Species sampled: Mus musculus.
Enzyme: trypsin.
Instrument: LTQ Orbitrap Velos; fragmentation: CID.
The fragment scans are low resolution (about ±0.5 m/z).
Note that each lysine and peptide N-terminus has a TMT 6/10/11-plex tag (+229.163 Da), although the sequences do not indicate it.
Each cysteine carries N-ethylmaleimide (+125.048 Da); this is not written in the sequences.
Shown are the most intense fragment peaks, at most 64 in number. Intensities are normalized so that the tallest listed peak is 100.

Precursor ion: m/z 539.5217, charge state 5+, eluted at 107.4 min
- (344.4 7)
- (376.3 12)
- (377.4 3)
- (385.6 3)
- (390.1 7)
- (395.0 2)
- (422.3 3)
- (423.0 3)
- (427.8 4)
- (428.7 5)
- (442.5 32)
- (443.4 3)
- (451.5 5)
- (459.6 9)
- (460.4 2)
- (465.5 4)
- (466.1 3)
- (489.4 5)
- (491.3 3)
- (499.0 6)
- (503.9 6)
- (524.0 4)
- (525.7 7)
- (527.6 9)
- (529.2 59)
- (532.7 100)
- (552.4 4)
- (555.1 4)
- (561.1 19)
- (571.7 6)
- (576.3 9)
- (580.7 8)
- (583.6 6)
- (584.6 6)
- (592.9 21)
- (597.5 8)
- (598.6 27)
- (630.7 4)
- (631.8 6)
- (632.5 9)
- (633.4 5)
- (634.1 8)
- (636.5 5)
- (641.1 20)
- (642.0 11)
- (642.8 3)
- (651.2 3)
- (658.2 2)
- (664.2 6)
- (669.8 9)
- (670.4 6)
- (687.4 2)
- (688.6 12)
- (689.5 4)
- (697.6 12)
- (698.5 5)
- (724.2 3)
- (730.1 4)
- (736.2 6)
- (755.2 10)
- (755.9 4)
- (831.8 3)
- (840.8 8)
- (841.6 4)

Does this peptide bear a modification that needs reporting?
Negative.

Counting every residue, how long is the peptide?
Peptide length = 21 residues.

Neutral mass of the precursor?
Evaluating 5 × (m/z − 1.00728) gives 2692.572 Da.

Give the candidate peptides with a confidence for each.
- GIAVHPELFSIDNGLLTPTLK [secure, 98%]

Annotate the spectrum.
376.3 is y1, 489.4 is y2, 687.4 is y4, 641.1 is b10^2, 697.6 is b11^2, 755.2 is b12^2, 688.6 is b11-H2O^2, 377.4 is y1 isotope

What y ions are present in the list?
y1, y2 and y4.

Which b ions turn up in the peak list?
b10, b11 and b12.

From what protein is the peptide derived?
Long-chain-fatty-acid--CoA ligase 1 (Acsl1, P41216), residues 656 to 676.

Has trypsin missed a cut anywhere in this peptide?
None.